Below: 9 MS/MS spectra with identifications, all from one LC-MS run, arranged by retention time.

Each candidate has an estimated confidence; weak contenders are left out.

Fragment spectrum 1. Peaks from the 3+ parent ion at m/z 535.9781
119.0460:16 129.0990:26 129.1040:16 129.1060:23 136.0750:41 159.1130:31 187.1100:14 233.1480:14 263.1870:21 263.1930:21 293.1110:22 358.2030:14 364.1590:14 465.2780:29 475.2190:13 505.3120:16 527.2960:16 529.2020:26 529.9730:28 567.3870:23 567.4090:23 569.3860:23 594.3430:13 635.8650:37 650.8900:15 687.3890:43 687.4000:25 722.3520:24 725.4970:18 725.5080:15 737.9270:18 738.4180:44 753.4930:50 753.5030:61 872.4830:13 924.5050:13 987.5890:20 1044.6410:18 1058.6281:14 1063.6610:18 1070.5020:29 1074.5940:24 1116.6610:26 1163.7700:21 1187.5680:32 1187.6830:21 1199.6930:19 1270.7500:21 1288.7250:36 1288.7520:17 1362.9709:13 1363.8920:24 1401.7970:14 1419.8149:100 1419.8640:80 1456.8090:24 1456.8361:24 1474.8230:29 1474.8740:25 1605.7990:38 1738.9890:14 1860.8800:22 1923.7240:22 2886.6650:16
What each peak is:
- 233.1480: y2 +TL
- 1419.8149: y12
- 187.1100: b2 +SV
- 569.3860: b5 +LLR
- 753.5030: b7 +LA
- 687.3890: b12^2
- 1474.8230: b13 +T
- 737.9270: b13^2
- 1288.7250: y11-H2O
- 1401.7970: y12-H2O
- 1456.8090: b13-H2O
- 159.1130: a2
- 725.5080: a7
- 529.9730: precursor-H2O^3
- 136.0750: Y immonium
Possible sequences:
1. SVLLRLAKEYEATL [high, 90%]

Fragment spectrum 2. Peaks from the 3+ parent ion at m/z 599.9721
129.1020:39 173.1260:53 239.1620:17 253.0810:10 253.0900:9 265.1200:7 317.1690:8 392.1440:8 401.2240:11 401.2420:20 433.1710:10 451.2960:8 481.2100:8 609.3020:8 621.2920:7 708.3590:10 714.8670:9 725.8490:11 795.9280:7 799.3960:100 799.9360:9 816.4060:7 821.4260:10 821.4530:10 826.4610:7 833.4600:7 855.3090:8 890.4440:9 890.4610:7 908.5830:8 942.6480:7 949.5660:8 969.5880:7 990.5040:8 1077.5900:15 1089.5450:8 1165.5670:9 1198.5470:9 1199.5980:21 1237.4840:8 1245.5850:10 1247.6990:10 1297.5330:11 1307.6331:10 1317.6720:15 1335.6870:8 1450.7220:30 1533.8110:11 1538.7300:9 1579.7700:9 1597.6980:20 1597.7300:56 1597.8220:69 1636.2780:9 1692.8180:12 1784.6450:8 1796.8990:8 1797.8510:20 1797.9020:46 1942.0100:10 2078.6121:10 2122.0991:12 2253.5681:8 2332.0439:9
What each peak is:
- 253.0810: y2 +M[Oxidation]S
- 481.2100: y4 +DL
- 609.3020: y5 +K
- 708.3590: y6 +V
- 821.4530: y7 +I
- 949.5660: y8 +K
- 1077.5900: y10 +GA
- 1335.6870: y12 +EE
- 1450.7220: y13 +D
- 725.8490: y13^2
- 1597.8220: y14 +F
- 799.3960: y14^2
- 1317.6720: b12
- 1692.8180: b15 +DLM[Oxidation]
- 1579.7700: y14-H2O
- 173.1260: a2
- 1797.9020: precursor
- 392.1440: internal-FDE
Possible sequences:
1. SLFDEEGAKIVKDLM[Oxidation]S [very high, 99%]

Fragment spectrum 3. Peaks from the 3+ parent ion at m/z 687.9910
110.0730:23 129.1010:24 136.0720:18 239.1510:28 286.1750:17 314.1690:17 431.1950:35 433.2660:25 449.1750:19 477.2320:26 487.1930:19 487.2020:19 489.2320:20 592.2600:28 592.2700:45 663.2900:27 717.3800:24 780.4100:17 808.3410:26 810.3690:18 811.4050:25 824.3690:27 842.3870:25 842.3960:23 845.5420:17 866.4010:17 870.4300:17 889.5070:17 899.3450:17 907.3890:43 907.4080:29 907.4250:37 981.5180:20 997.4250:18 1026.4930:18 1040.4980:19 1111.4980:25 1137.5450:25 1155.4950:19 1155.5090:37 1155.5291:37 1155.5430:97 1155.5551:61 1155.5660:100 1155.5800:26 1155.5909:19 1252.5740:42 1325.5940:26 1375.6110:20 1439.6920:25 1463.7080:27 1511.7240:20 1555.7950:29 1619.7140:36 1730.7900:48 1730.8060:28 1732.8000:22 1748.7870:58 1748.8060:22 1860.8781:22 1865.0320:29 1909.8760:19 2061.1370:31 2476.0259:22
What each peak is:
- 477.2320: y5
- 592.2600: y6 +D
- 663.2900: y7 +A
- 810.3690: y8 +F
- 907.4080: y9 +P
- 1748.7870: y16
- 314.1690: b3 +[Acetyl]-SAI
- 1040.4980: b9
- 1155.5430: b10 +D
- 1252.5740: b11 +P
- 1375.6110: y13-H2O
- 1730.7900: y16-H2O
- 866.4010: y16-NH3^2
- 1137.5450: b10-H2O
- 286.1750: a3
- 431.1950: internal-DPFA
- 487.1930: internal-HSFD
- 110.0730: H immonium
Possible sequences:
1. [Acetyl]-SAIQNLHSFDPFADASKGD [high, 90%]

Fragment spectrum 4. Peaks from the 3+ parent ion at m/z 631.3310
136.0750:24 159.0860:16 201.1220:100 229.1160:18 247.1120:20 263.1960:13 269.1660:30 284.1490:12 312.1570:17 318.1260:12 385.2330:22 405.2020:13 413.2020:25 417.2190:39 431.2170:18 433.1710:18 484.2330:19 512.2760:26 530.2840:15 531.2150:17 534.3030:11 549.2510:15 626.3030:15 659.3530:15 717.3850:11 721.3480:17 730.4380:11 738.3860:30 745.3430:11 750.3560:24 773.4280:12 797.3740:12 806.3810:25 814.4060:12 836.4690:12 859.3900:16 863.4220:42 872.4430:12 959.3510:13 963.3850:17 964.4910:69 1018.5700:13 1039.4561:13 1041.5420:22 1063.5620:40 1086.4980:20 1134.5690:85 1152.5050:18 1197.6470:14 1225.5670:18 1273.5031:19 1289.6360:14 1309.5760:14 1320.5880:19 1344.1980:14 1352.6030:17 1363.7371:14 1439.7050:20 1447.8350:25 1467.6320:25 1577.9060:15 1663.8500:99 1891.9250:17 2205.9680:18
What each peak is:
- 269.1660: y2 +HL
- 750.3560: y7
- 863.4220: y8 +I
- 964.4910: y9 +T
- 1063.5620: y10 +V
- 1134.5690: y11 +A
- 1447.8350: y14 +TLV
- 1663.8500: y16 +TD
- 229.1160: b2 +DI
- 312.1570: b3-H2O
- 201.1220: a2
- 318.1260: internal-TDT
- 431.2170: internal-ITDT
Possible sequences:
1. DITDTLVAVTISEGAHHL [high, 90%]

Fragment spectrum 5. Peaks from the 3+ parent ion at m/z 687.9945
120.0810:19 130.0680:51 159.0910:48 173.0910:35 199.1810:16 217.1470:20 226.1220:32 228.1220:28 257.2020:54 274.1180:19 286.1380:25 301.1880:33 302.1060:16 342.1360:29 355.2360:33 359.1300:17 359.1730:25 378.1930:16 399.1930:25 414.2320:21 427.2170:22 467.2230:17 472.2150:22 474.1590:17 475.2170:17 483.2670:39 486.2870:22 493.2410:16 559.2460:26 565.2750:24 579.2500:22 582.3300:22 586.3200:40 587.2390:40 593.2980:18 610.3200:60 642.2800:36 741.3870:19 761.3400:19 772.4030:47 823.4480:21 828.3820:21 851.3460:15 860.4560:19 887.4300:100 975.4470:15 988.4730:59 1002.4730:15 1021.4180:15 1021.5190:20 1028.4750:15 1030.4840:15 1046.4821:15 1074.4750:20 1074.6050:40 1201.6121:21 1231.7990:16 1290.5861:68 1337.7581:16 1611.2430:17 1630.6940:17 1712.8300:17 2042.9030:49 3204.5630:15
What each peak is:
- 173.0910: y2 +PG
- 301.1880: y3 +K
- 586.3200: y6 +GDL
- 772.4030: y7 +W
- 887.4300: y8 +D
- 988.4730: y9 +T
- 610.3200: b6
- 1290.5861: b11
- 378.1930: y7-NH3^2
- 493.2410: b5-H2O
- 593.2980: b6-NH3
- 1630.6940: b14-H2O
- 582.3300: a6
- 286.1380: internal-EGV
- 359.1300: internal-DWG
- 414.2320: internal-GDLK
- 472.2150: internal-WGDL
- 474.1590: internal-DWGD
- 120.0810: F immonium
- 159.0910: W immonium
Possible sequences:
1. VPQEGVMFWTDWGDLKPG [high, 90%]

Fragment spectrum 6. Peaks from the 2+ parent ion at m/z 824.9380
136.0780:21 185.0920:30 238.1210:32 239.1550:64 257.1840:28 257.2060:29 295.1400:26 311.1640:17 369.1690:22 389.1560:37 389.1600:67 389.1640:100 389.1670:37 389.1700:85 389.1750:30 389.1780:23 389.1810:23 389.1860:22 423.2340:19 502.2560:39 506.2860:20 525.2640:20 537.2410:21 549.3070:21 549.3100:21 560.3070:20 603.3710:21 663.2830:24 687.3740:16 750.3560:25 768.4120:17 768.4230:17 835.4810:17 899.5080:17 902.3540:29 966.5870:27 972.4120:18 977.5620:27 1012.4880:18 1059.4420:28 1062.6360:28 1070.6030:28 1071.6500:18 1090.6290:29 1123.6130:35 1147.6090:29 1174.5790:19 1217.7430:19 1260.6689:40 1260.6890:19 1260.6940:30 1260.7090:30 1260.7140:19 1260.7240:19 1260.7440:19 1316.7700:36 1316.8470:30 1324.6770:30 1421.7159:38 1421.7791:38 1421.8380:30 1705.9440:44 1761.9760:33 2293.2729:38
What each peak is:
- 389.1670: y4
- 502.2560: y5 +L
- 750.3560: y7 +TF
- 295.1400: b2 +FF
- 423.2340: b3 +K
- 899.5080: b7
- 1147.6090: b9 +TF
- 1260.7090: b10 +L
- 768.4120: b6-H2O
- 136.0780: Y immonium
Possible sequences:
1. FFKISYLTFLPSAD [high, 90%]

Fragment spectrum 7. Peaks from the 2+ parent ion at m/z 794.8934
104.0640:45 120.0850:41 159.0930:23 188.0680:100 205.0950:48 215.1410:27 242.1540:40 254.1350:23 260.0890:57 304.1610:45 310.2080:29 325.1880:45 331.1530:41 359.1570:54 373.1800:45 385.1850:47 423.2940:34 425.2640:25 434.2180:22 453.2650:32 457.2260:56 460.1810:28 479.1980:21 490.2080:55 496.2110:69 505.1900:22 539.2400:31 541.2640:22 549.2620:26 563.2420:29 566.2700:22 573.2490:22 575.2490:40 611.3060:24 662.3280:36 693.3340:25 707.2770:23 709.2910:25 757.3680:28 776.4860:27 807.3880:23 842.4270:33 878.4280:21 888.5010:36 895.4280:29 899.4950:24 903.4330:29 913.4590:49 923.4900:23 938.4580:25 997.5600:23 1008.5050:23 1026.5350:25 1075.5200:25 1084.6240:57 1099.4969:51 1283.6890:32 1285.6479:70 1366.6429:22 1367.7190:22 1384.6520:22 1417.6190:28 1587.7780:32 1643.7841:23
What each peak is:
- 205.0950: y1 +W
- 304.1610: y2 +V
- 563.2420: y5 +SGD
- 842.4270: b8
- 913.4590: b9 +A
- 1026.5350: b10 +L
- 1285.6479: b13 +SGD
- 1384.6520: b14 +V
- 1283.6890: y13-H2O
- 895.4280: b9-H2O
- 1008.5050: b10-H2O
- 1366.6429: b14-H2O
- 260.0890: internal-SGD
- 359.1570: internal-SGDV
- 159.0930: W immonium
Possible sequences:
1. WTIQGAANALSGDVW [high, 85%]

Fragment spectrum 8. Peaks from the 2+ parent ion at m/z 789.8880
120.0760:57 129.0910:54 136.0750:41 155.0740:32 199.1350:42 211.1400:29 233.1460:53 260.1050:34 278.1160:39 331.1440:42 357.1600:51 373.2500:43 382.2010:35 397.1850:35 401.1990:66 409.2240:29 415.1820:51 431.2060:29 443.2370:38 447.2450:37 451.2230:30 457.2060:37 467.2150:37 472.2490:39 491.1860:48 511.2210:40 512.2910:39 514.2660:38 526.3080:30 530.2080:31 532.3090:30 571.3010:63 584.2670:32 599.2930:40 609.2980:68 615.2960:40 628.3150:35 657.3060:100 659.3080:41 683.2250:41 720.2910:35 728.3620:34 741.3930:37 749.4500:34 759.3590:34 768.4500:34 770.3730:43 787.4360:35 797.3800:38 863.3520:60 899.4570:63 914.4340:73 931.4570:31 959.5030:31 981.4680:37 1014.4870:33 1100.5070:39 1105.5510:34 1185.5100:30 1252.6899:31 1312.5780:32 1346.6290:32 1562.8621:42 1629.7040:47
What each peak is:
- 233.1460: y2 +TL
- 532.3090: y5 +ALD
- 491.1860: b5
- 720.2910: b8 +GAT
- 1346.6290: b14
- 443.2370: y4-H2O
- 514.2660: y5-H2O
- 728.3620: y7-H2O
- 530.2080: b6-H2O
- 914.4340: b10-H2O
- 1100.5070: b12-H2O
Possible sequences:
1. GSSQMGATIVDALDTL [high, 90%]

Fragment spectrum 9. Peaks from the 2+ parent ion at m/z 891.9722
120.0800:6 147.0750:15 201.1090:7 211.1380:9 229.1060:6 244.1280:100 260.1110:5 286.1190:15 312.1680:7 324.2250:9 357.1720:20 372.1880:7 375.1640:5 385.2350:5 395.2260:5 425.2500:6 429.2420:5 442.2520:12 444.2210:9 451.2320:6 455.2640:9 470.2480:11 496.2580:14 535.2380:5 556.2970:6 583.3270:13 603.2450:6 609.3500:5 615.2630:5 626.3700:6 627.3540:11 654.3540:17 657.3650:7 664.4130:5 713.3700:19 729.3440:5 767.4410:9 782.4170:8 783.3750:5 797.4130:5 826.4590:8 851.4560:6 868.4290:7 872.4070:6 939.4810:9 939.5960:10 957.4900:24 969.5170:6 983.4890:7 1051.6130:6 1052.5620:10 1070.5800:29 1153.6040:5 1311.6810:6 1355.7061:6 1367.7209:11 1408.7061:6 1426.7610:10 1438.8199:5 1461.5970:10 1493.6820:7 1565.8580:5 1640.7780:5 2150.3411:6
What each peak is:
- 147.0750: y1 +Q
- 244.1280: y2 +P
- 713.3700: y7
- 826.4590: y8 +L
- 627.3540: b6
- 957.4900: b9 +MQA
- 1070.5800: b10 +L
- 1355.7061: b13 +PMG
- 1426.7610: b14 +A
- 286.1190: b3-H2O
- 496.2580: b5-H2O
- 609.3500: b6-H2O
- 868.4290: b8-H2O
- 939.4810: b9-H2O
- 1052.5620: b10-H2O
- 1408.7061: b14-H2O
- 201.1090: internal-PM-CO
- 229.1060: internal-PM
- 260.1110: internal-MQ
- 324.2250: internal-PLL
- 455.2640: internal-PLLM
- 470.2480: internal-PMGAL
- 583.3270: internal-PLLMQ
Possible sequences:
1. MATPLLMQALPMGALPQ [high, 90%]

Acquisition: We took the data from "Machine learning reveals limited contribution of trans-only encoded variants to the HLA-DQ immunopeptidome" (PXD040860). This one is from Homo sapiens. Experimental condition: run type: fraction series; strain: IHW09013; material: HLA-homozygous B lymphoblastoid cells; medium: RPMI with 15% fetal bovine serum and sodium pyruvate; extract: HLA-DQ-bound peptides (SPVL3 antibody affinity eluate); fraction: RP-HPLC fraction 27. Note that the peptides were measured with no protease digestion. Instrument = TripleTOF 5600.